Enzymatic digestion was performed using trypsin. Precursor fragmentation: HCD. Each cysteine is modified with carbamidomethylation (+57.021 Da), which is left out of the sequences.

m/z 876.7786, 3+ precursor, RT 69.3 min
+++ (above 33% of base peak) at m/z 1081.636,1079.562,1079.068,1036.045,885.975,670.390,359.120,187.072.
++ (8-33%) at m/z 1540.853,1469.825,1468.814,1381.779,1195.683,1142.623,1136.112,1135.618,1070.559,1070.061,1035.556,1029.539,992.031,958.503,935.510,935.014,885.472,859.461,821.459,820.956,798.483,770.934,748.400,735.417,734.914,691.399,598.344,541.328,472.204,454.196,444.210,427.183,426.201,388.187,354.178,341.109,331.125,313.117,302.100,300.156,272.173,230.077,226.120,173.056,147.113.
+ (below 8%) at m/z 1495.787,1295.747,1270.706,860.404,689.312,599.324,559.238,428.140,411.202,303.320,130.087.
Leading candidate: GDGEISSNVETASSVNPSVKPQNAIK, secure
Chemical formula: C109H182N32O43
Precursor error: +3.8 ppm
Intensity explained: 68%
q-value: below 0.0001
Labelled peaks: 130.087 [y1-NH3], 147.113 [y1], 173.056 [b2], 187.072 [int GE], 226.120 [int PQ], 230.077 [b3], 300.156 [int GEI], 302.100 [int DGE], 331.125 [a4], 341.109 [b4-H2O], 359.120 [b4], 388.187 [int SSNV], 411.202 [int PQNA], 444.210 [a5], 454.196 [b5-H2O], 472.204 [b5], 541.328 [y10^2], 559.238 [b6], 598.344 [y11^2], 670.390 [y6], 691.399 [y13^2], 734.914 [y14^2], 735.417 [y14^2 iso1], 798.483 [y7], 820.956 [y16^2], 821.459 [y16^2 iso1], 885.472 [y17^2], 885.975 [y17^2 iso1], 935.014 [y18^2], 935.510 [y18^2 iso1], 992.031 [y19^2], 1035.556 [y20^2], 1070.061 [y21-H2O^2], 1070.559 [y21-NH3^2], 1079.068 [y21^2], 1081.636 [y10], 1135.618 [y22^2], 1195.683 [y11], 1381.779 [y13], 1468.814 [y14], 1469.825 [y14 iso1]